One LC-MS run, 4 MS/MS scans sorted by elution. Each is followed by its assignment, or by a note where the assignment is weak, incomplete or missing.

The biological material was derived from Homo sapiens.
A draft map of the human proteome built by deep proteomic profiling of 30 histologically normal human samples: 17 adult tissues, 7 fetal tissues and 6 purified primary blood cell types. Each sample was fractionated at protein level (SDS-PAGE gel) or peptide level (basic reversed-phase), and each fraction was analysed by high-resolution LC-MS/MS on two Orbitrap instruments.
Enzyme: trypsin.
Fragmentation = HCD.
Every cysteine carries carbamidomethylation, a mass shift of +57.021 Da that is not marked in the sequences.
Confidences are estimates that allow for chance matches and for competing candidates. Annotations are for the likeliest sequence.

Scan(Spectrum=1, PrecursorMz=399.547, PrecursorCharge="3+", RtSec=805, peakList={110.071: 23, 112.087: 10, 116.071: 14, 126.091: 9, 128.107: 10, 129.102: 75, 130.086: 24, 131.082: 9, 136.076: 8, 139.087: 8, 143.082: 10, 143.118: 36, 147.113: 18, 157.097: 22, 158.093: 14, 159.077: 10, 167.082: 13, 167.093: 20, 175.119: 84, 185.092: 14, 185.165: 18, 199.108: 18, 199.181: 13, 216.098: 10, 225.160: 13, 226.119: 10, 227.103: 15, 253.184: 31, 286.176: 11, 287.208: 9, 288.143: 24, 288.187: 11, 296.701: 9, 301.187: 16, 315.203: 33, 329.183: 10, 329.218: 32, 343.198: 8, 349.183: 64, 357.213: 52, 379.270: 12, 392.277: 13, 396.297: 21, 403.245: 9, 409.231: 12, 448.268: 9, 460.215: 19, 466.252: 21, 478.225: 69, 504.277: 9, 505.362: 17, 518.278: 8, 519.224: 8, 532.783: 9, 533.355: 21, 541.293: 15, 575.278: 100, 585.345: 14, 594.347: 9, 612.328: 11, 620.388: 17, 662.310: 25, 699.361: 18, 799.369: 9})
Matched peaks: y1 = 175.119; y3 = 349.183; y4 = 478.225; y5 = 575.278; y5++ = 288.143; y6 = 662.310; y7 = 799.369; b1 = 157.097; y1-NH3 = 158.093; y4-H2O = 460.215; a1 = 129.102; int. SP-H2O = 167.082; int. SP = 185.092; int. PE-CO = 199.108; int. PE = 227.103; imm(H) = 110.071; imm(R-NH3) = 112.087
Sequence: [+43.0058]-ILKHSPESSR
Match probability: 90%
Close rivals: none in contention

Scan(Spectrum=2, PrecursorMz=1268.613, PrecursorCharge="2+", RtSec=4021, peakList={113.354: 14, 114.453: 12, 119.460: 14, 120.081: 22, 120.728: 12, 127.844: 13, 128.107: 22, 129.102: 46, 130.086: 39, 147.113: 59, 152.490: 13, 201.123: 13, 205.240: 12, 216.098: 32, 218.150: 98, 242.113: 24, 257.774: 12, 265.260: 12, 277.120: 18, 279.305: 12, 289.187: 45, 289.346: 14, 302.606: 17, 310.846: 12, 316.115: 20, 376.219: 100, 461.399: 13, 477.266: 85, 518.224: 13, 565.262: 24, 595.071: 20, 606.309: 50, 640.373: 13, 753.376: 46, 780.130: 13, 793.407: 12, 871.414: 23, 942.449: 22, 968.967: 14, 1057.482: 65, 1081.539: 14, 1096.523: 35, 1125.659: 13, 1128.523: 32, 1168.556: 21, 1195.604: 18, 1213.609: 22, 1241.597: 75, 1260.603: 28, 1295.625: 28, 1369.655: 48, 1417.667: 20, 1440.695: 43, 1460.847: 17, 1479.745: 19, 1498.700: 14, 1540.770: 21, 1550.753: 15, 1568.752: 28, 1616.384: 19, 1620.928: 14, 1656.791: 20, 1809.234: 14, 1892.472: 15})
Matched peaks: y1 = 147.113; y2 = 218.150; y3 = 289.187; y4 = 376.219; y5 = 477.266; y6 = 606.309; y7 = 753.376; y11 = 1096.523; y13 = 1295.625; y15 = 1479.745; y19++ = 968.967; b7 = 871.414; b8 = 942.449; b9 = 1057.482; b10 = 1128.523; b11 = 1241.597; b12 = 1369.655; b13 = 1440.695; b15 = 1568.752; y1-H2O = 129.102; y1-NH3 = 130.086; y2-NH3 = 201.123; b15-H2O = 1550.753; a1 = 128.107; a11 = 1213.609; int. SQ = 216.098; int. FE = 277.120; imm(F) = 120.081
Sequence: [+42.0106]-LSELDDRADALQAGASQFETSAAK
Match probability: 99%
Close rivals: none in contention

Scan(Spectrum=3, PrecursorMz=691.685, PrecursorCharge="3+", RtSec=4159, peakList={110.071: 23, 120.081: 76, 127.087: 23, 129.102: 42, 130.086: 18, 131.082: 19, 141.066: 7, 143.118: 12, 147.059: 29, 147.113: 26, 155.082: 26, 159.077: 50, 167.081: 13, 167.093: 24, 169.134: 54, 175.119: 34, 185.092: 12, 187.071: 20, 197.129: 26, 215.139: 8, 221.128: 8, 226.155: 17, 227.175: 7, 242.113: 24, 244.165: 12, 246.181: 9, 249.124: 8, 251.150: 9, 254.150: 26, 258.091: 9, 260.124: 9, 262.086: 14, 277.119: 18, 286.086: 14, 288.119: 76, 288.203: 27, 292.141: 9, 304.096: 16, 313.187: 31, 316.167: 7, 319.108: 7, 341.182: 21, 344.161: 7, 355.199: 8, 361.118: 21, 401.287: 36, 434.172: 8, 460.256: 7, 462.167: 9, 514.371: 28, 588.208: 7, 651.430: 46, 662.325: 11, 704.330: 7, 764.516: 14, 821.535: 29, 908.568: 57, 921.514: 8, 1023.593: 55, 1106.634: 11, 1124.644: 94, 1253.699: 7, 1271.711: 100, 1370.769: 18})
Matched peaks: y1 = 175.119; y2 = 288.203; y3 = 401.287; y4 = 514.371; y5 = 651.430; y6 = 764.516; y7 = 821.535; y8 = 908.568; y9 = 1023.593; y10 = 1124.644; y11 = 1271.711; y12 = 1370.769; b4 = 462.167; y10-H2O = 1106.634; y11-H2O = 1253.699; b6-H2O = 588.208; a4 = 434.172; int. GP-CO = 127.087; int. GP = 155.082; int. GE-CO = 159.077; int. PV-CO = 169.134; int. GE = 187.071; int. PV = 197.129; int. FT-CO = 221.128; int. II = 227.175; int. SGP = 242.113; int. FT = 249.124; int. IH = 251.150; int. GPV = 254.150; int. SGPV = 341.182; imm(H) = 110.071; imm(F) = 120.081
Sequence: [+43.0058]-TGEMSGPVFTDSGIHIILR
Match probability: 99%
Close rivals: none in contention

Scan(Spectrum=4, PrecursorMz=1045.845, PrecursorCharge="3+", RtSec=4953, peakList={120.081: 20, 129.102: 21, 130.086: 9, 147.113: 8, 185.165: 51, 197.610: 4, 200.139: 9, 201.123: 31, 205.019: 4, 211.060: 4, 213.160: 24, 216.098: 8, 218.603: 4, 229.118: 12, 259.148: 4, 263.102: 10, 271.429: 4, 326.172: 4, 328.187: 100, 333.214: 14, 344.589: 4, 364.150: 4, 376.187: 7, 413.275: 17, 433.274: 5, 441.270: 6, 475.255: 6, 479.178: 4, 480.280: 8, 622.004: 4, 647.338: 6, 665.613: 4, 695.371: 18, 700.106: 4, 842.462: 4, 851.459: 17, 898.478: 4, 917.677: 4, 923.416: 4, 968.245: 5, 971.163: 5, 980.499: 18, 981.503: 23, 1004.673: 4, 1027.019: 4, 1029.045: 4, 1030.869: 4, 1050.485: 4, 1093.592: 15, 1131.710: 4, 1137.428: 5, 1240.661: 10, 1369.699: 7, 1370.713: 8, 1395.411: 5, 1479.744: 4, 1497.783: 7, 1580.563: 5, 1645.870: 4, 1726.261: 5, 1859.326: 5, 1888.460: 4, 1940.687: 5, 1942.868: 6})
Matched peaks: y1 = 147.113; y3 = 333.214; y4 = 480.280; y6 = 695.371; y8 = 851.459; y9 = 980.499; y10 = 1093.592; y11 = 1240.661; y12 = 1369.699; y13 = 1497.783; b2 = 213.160; b3 = 328.187; b4 = 441.270; y1-H2O = 129.102; y1-NH3 = 130.086; a2 = 185.165; a4 = 413.275; int. ID-CO = 201.123; int. SQ = 216.098; int. ID = 229.118; int. FD = 263.102; int. FDT = 364.150; int. DIF = 376.187; int. FDTD = 479.178; imm(F) = 120.081; y9 iso1 = 981.503; y12 iso1 = 1370.713
Sequence: VIDIFDTDGNGEVDFKEFIEGVSQFSVK as its M+1 isotope
Match probability: 80%
Close rivals: VIDIFDTDGN[+0.9840]GEVDFKEFIEGVSQFSVK, probability 10%
Deamidation and a 13C precursor both add about 1 Da.